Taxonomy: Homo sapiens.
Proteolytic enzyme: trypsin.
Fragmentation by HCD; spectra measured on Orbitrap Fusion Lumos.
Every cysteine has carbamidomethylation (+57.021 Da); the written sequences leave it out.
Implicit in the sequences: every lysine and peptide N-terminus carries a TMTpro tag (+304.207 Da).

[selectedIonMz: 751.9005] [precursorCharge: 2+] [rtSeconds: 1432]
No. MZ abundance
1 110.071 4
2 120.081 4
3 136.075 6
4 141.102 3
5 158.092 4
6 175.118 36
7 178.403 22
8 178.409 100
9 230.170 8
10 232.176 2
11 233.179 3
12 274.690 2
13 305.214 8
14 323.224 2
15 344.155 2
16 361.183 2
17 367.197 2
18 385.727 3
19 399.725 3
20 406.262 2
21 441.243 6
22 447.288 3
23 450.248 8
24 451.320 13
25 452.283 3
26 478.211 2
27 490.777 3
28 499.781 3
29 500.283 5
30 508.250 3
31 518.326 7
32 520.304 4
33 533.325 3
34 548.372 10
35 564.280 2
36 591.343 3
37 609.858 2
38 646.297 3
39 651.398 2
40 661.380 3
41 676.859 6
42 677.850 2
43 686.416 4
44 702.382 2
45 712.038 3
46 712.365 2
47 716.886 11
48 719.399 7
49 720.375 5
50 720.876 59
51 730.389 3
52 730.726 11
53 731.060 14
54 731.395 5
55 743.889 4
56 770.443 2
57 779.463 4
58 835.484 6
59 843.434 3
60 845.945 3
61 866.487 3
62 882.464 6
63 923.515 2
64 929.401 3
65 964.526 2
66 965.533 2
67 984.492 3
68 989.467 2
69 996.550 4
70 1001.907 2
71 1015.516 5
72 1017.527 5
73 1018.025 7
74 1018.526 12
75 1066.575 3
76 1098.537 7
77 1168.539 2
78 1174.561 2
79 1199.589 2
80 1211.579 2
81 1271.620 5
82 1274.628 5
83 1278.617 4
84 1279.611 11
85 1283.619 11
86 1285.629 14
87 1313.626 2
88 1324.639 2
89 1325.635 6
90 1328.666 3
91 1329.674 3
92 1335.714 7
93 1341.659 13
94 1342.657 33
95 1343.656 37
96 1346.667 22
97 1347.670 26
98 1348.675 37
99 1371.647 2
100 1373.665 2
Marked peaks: 175.118 y1, 305.214 whole tag, 719.399 b4, 882.464 b5, 136.075 immonium Y, 158.092 y1-NH3, 520.304 b2, 120.081 immonium F, 591.343 b3, 1329.674 b9 isotope, 1328.666 b9, 508.250 y4, 406.262 b1, 344.155 y3-NH3, 361.183 y3
Sequence: TNAQYLFADR (90%)
Elemental formula: C61[13C]7H104N16[15N]2O20 | Calculated mass: 1501.7850 Da | Explained intensity: 12% | Bonds covered: 8 of 9 | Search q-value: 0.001 | Source protein: rRNA N(6)-adenosine-methyltransferase ZCCHC4 (ZCCHC4, Q9H5U6) | Taxon: Homo sapiens | Measured neutral mass: 1501.786 Da | Order taken from the database: A8-D9